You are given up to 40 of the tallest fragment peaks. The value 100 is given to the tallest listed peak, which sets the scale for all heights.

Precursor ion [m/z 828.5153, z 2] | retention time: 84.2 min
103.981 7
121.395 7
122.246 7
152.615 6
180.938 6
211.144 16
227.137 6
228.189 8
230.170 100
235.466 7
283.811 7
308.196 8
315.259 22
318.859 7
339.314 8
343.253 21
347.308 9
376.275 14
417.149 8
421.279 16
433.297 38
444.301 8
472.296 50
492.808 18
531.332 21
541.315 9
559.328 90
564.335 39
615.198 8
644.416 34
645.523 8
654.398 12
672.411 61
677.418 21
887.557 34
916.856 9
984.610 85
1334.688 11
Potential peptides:
1. [+229.1629]-IESLPPLLMGK[+229.1629] (secure, 99%)
Molecular formula: C71[13C]8H136N14[15N]2O19S; Theoretical neutral mass: 1655.0097 Da; Protein's organism: Oryctolagus cuniculus
Annotated peaks: 211.144 = int LP; 230.170 = intact tag; 308.196 = int LPP; 315.259 = a1; 343.253 = b1; 376.275 = y1; 421.279 = int LPPL; 433.297 = y2; 444.301 = a2; 472.296 = b2; 492.808 = y7++; 531.332 = a3; 541.315 = b3-H2O; 559.328 = b3; 564.335 = y3; 644.416 = a4; 654.398 = b4-H2O; 672.411 = b4; 677.418 = y4; 887.557 = y6; 984.610 = y7

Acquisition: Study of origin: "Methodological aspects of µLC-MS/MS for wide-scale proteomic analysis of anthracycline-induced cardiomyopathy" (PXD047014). Material from Oryctolagus cuniculus was analysed. The sample: strain: New Zealand White; material: left ventricular myocardium; tmt channels: daunorubicin-treated and saline control, 3 animals each. Proteolysis was carried out with trypsin. Recorded with HCD fragmentation (instrument: Q Exactive).